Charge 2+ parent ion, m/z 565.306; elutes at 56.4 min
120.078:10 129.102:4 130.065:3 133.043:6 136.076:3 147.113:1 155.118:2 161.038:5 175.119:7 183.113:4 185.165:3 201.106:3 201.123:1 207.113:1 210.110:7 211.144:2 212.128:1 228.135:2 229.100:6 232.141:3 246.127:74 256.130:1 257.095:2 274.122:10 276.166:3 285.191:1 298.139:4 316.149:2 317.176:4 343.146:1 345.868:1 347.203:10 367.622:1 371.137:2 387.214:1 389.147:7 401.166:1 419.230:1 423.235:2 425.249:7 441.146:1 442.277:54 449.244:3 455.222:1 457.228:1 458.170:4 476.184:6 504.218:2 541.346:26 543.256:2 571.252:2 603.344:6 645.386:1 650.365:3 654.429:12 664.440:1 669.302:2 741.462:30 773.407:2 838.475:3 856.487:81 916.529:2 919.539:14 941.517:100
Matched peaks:
175.119: y1 +R
232.141: y2 +G
442.277: y4 +PI
541.346: y5 +V
654.429: y6 +L
741.462: y7 +S
856.487: y8 +D
274.122: b2 +C(+57.02)I
389.147: b3 +D
476.184: b4 +S
425.249: y4-NH3
838.475: y8-H2O
371.137: b3-H2O
458.170: b4-H2O
571.252: b5-H2O
133.043: a1
246.127: a2
183.113: internal SL-H2O
201.123: internal SL
211.144: internal PI
298.139: internal IDS-H2O
316.149: internal IDS
Proposed peptides:
#1 C(+57.02)IDSLVPIGR (0.99)
Mods: carbamidomethylation on C1 | Molecular formula: C48H84N14O15S | Calculated monoisotopic mass: 1128.5961 Da | Intensity explained: 61% | Cleavages seen: 7 of 9 | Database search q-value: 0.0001 | Protein's organism: Plasmodium falciparum | Measured neutral mass: 1128.597 Da | Order taken from the database: C1-I2, P7-I8

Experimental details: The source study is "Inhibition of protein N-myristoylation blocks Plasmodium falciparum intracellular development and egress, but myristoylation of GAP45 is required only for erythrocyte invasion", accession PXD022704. The sample is from Plasmodium falciparum 3D7. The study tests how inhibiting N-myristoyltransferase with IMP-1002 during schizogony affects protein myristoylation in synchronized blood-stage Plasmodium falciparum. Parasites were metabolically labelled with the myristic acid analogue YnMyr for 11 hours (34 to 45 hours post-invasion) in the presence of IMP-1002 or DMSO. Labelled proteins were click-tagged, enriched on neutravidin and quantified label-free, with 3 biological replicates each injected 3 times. The sample: strain: 3D7; material: schizont-stage parasites (saponin-lysed infected erythrocytes); treatment: vehicle (DMSO); time: 11 hours labelling, 34 to 45 hours post-invasion; medium: RPMI 1640 with Albumax II; extract: YnMyr-labelled proteins, neutravidin enriched. The sample was digested using trypsin. Instrument | Q Exactive.